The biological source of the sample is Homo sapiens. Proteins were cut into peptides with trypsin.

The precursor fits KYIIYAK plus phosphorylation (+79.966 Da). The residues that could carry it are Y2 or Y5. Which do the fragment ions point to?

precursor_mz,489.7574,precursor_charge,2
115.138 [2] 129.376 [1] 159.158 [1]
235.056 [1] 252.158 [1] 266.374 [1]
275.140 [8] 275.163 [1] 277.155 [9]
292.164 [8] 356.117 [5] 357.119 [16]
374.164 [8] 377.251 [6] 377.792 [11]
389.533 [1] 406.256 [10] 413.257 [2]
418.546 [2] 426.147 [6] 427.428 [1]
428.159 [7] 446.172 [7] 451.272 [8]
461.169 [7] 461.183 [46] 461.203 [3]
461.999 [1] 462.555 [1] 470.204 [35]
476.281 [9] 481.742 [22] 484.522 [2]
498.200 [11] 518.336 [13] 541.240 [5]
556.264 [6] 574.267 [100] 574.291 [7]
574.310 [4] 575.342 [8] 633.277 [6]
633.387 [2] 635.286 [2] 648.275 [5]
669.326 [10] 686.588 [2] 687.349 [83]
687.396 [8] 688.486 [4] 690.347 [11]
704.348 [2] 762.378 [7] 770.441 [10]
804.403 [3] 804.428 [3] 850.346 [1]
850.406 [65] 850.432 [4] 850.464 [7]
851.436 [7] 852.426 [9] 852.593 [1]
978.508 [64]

The modification must be on Y5, not on Y2, to fit y3 at 461.183, y4 at 574.267 and y5 at 687.349. Site = Y5; peptide = KYIIY(+79.97)AK.

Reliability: 90%
Annotation: 574.267 = y4; 687.349 = y5; 850.406 = y6; 978.508 = p; 461.183 = y3; 470.204 = internal-IIY(+79.97); 518.336 = b4; 277.155 = internal-YI; 275.140 = b2-17; 292.164 = b2; 428.159 = internal-IY(+79.97)A; 377.251 = a3